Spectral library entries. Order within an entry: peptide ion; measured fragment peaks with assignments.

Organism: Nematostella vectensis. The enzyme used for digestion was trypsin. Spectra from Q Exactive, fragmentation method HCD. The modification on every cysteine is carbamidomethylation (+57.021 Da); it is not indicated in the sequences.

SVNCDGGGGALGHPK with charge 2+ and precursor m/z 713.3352
110.0717 4 immonium H
126.0317 8
126.0431 3
126.0547 4
129.1021 29 y1-H2O
132.0768 41
133.0436 5 immonium C(cam)
136.0752 7
140.0469 89
147.1125 7 y1
159.1129 100 a2
164.0469 8
167.9144 4
168.0650 15
172.6935 4
184.0717 6
187.1079 68 b2
199.4451 4
202.0820 4
213.0861 6
226.1555 14 y2-H2O
244.1652 93 y2
247.0847 7 internal NC-CO
266.0789 49
275.0800 42 internal NC
282.0712 4
284.0876 27
292.1289 4
301.1496 28 b3
307.1037 8
308.1722 4 internal LGH
311.0999 5
318.1773 10
323.1373 4
325.1153 24
381.2234 7 y3
390.1062 23 internal NCD
438.2456 25 y4
461.1831 8 b4
523.2394 4
551.3271 16 y5
554.2471 7 y12-H2O(2+)
554.7461 7 y12-NH3(2+)
563.2613 29 y12(2+)
602.7574 9
607.2925 17
611.7634 17 y13-NH3(2+)
620.2814 54 y13(2+)
622.3638 6 y6
679.3856 19 y7
694.3331 6
704.8101 8 precursor-NH3(2+)
736.4082 23 y8
793.4257 27 y9
850.4504 82 y10
882.3537 6
965.4728 67 y11
996.3915 6
1046.6078 5
1125.5070 32 y12
1182.4855 7 b13
1239.5507 17 y13
Chance of being right: 0.90

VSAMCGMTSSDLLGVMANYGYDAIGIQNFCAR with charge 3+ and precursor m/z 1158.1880
240.1339 5 b3-H2O
242.1500 2 internal IQ
246.1557 4 y2
250.1198 1 internal NY-CO
253.9666 1
258.1450 5 b3
278.1125 2 internal NY
313.1870 4
317.1273 6 internal MAN
335.1331 1 internal NYG
336.1194 2 internal GYD
341.2176 1
349.0994 2 internal MCG
389.1455 1
389.1911 1 b4
406.1865 14 y3
432.1340 1
450.1488 1 internal SAMC
480.1935 2 internal MANY
499.1794 2 internal YGYD
549.2133 2 b5
553.2563 7 y4
606.2392 1 b6
613.2242 2
620.7528 1
636.2810 2
661.2850 1
666.2401 1
667.3029 17 y5
677.2951 2
684.2650 1
689.2717 1
705.8075 7
721.2458 1
737.2747 7 b7
739.2516 4
750.3688 1
755.3409 4
773.3994 1
777.3532 2
778.3350 5 y6-NH3
795.3553 41 y6
815.3041 1
820.3142 4 b8-H2O
821.3298 1
838.3313 2 b8
862.4069 1
869.3148 2
886.3405 1
887.3282 1
904.4316 1
907.3374 1 b9-H2O
908.4390 12 y7
947.4319 2
948.4267 5 y8-NH3
965.4615 100 y8
971.3913 2
994.4061 1
995.9251 1
1008.4896 2
1039.4204 1
1042.4265 1
1064.4963 2
1078.5461 17 y9
1109.4435 1
1121.5070 2
1123.4285 1
1127.4135 6 b11
1129.4349 1
1138.4817 1
1149.5856 16 y10
1151.5609 2
1152.5437 2
1222.4944 2 b12-H2O
1234.5411 1
1240.5028 6 b12
1252.5717 2
1264.6110 16 y11
1335.5643 2 b13-H2O
1353.5883 5 b13
1392.5894 2 b14-H2O
1394.6190 2
1410.6050 11 b14
1427.6556 7 y12
1428.6770 5
1429.6412 2
1484.6938 26 y13
1509.6738 6 b15
1647.7656 5 y14
1648.7681 9 y14 isotope
1649.7490 4
1712.7424 2
1745.8201 1
1761.8019 6 y15
1762.7913 9 y15 isotope
1816.7753 2
1832.8220 5 y16
1946.8387 2 y17-NH3
1963.8696 2 y17
2030.7113 1
Chance of being right: 0.99

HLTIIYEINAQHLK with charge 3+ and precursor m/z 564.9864
119.0494 3
120.0809 7
126.0550 4
129.1023 17 y1-H2O
130.0863 12 y1-NH3
136.0757 53 immonium Y
147.1128 17 y1
153.0658 14
154.0499 3
159.0588 7
159.0916 15
171.0764 100
175.1190 4
185.0913 2
187.1440 2
192.1015 6
199.0715 3
201.0691 4
213.0869 5
215.1389 4
217.1336 5
219.0797 72
221.0748 6
223.1551 8 a2
228.1340 3
229.0644 4
237.1234 8
245.1291 3
247.0748 12
251.1027 42
251.1496 19 b2
260.1954 3 y2
265.1181 8
279.0974 22
283.1395 5
288.2024 23
293.1119 6
327.0635 3
333.1916 11
334.1414 4
341.1818 6
352.1975 5 b3
362.0981 5
380.1453 7
397.2564 6 y3
427.7339 3
434.2399 5
447.2705 7 b4-H2O
451.2024 4 internal NAQH
465.2828 12 b4
469.2401 2
483.7539 2
485.2489 2
492.2673 17
524.7667 5
533.2719 19
533.7735 37
550.3724 3 a5
560.3576 3 b5-H2O
562.2838 3
575.2911 4
578.3657 20 b5
583.7946 7
584.2961 17
588.3120 6
596.3514 7 y5
597.2892 5
598.3010 3
632.3032 3
656.8259 4
657.3271 4
665.8271 6
693.3637 2 y6-NH3
696.3239 3
701.4010 5
708.3422 3
710.3954 18 y6
714.3347 6
714.8330 6
721.3643 3
722.8384 6
723.3373 21
725.3587 4
733.3502 4
741.4312 7 b6
823.4789 10 y7
843.3890 4
853.4560 7
870.4719 9 b7
886.4727 11
919.4257 3
920.4247 4
952.5217 5 y8
968.4839 3
969.4863 5
1048.5258 3
1065.5371 13
1066.5386 23
1115.5825 4 y9
1167.5831 3
Chance of being right: 0.99

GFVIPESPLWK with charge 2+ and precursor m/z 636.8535
95.1564 1
95.1632 5
95.2740 1
97.9328 3
102.0551 2 immonium E
110.0714 4
120.0808 21 immonium F
129.1024 8 y1-H2O
130.0652 1
130.0863 2 y1-NH3
136.0757 10
147.1125 4 y1
159.0918 7 immonium W
170.0922 4
175.1191 1
177.1022 29 a2
183.1493 1 internal IP-CO
185.0918 1 internal SP
185.1647 11 internal VI-CO
201.1231 1
205.0971 83 b2
205.1255 1
211.1435 4 internal IP
213.1591 1 internal VI
227.1027 5 internal PE
230.0770 1
246.1268 3
254.0977 1
259.1440 22
296.1229 1 internal PES-H2O
298.1770 2 internal SPL
304.1653 100 b3
314.1341 7 internal PES
318.1799 1
333.1914 9 y2
389.2532 4 a4
397.2227 3 internal PLW
417.2479 4 b4
428.7316 27 y7(2+)
446.2755 1 y3
484.2569 3 internal SPLW
485.2716 2 y8(2+)
496.2755 4
524.2701 9 internal PESPL
542.4175 1
543.3278 19 y4
559.3055 1
612.3482 1 y5-H2O
630.3599 16 y5
682.3542 5
692.3370 2
710.3477 8 internal PESPLW
741.3839 1
759.4016 4 y6
834.4474 1
838.4395 1 y7-H2O
856.4547 87 y7
856.6968 1
969.5402 9 y8
971.5225 1
1068.6077 2 y9
Chance of being right: 0.99